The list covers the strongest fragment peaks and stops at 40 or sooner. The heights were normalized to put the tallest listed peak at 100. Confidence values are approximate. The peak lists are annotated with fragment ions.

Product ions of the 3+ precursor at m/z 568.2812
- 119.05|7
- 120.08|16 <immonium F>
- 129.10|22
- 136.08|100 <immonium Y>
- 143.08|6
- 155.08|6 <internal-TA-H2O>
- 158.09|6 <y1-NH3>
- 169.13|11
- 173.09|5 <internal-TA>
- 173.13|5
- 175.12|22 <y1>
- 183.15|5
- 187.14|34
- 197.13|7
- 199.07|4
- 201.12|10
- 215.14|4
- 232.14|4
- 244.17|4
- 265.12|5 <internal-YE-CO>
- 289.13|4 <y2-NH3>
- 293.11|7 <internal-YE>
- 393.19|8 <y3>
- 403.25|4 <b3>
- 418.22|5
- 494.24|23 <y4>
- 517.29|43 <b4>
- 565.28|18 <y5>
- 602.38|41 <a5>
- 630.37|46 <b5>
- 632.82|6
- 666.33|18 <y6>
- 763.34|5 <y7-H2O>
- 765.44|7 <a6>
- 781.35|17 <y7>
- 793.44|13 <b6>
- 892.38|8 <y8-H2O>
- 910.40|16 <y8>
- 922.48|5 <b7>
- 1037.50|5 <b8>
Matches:
1. RFVNIYEDTATSMR, probability 99%
Modified residues: none; Monoisotopic mass: 1701.8145 Da; Bonds covered: 10 of 13; Measured neutral mass: 1701.822 Da; Cleavage: one end was not made by the enzyme

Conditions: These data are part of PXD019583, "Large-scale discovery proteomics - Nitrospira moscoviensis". The sample material stems from Nitrospira moscoviensis. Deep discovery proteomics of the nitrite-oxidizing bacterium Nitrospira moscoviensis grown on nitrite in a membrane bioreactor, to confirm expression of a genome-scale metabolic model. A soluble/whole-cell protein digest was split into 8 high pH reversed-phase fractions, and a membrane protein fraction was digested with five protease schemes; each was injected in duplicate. The sample: strain: M-1; genome: NZ_CP011801.1; material: cells; medium: NOB mineral salts medium with nitrite; setting: membrane bioreactor, steady state; extract: membrane protein fraction (DDM solubilised). Digestion was done with trypsin. Instrument of acquisition: Q Exactive.